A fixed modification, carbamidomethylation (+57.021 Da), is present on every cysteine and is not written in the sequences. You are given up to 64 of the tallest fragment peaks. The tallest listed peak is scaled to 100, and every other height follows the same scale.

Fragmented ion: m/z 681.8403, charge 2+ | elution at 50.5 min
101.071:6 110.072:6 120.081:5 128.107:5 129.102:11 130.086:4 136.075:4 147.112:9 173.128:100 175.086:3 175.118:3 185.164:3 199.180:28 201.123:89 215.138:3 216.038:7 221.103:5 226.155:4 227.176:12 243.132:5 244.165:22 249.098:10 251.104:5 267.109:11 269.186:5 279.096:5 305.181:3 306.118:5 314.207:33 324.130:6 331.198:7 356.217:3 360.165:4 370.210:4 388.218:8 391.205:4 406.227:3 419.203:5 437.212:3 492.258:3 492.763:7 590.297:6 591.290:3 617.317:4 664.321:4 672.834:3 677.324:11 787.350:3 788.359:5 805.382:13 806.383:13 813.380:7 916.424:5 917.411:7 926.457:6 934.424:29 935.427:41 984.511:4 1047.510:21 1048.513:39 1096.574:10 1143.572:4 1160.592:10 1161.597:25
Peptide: EHGLIFMETSAK
Confidence: 0.99
Modified residues: none; Monoisotopic mass: 1361.6649 Da; Precursor error: +0.8 ppm; Share of listed intensity explained: 28%; Cleavages seen: 8 of 11; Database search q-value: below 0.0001; Measured neutral mass: 1361.666 Da; Residues the ladder does not order: F6-E8, S10-A11
Peak labels:
101.071 6 unknown
110.072 6 imm. H
120.081 5 imm. F
128.107 5 unknown
129.102 11 y1-H2O
130.086 4 y1-NH3
136.075 4 unknown
147.112 9 y1
173.128 100 unknown
175.086 3 unknown
175.118 3 unknown
185.164 3 unknown
199.180 28 unknown
201.123 89 y2-NH3
215.138 3 unknown
216.038 7 unknown
221.103 5 unknown
226.155 4 unknown
227.176 12 unknown
243.132 5 unknown
244.165 22 unknown
249.098 10 b2-H2O
251.104 5 unknown
267.109 11 b2
269.186 5 unknown
279.096 5 unknown
305.181 3 y3
306.118 5 b3-H2O
314.207 33 unknown
324.130 6 b3
331.198 7 unknown
356.217 3 unknown
360.165 4 unknown
370.210 4 unknown
388.218 8 y4-H2O
391.205 4 unknown
406.227 3 y4
419.203 5 b4-H2O
437.212 3 b4
492.258 3 unknown
492.763 7 unknown
590.297 6 unknown
591.290 3 unknown
617.317 4 y11++
664.321 4 unknown
672.834 3 precursor-H2O++
677.324 11 unknown
787.350 3 unknown
788.359 5 unknown
805.382 13 unknown
806.383 13 unknown
813.380 7 y7
916.424 5 unknown
917.411 7 unknown
926.457 6 y8
934.424 29 unknown
935.427 41 unknown
984.511 4 unknown
1047.510 21 unknown
1048.513 39 unknown
1096.574 10 y10
1143.572 4 unknown
1160.592 10 unknown
1161.597 25 unknown

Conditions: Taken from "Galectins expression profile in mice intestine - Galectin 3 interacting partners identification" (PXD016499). The sample derives from Mus musculus. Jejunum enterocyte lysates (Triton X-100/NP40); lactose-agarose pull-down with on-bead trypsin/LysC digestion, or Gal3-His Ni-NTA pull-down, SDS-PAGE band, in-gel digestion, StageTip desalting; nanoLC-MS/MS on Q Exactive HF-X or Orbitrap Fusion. The sample: strain: C57BL/6; material: jejunum enterocytes. The protease used was trypsin. Fragment ions were generated by HCD.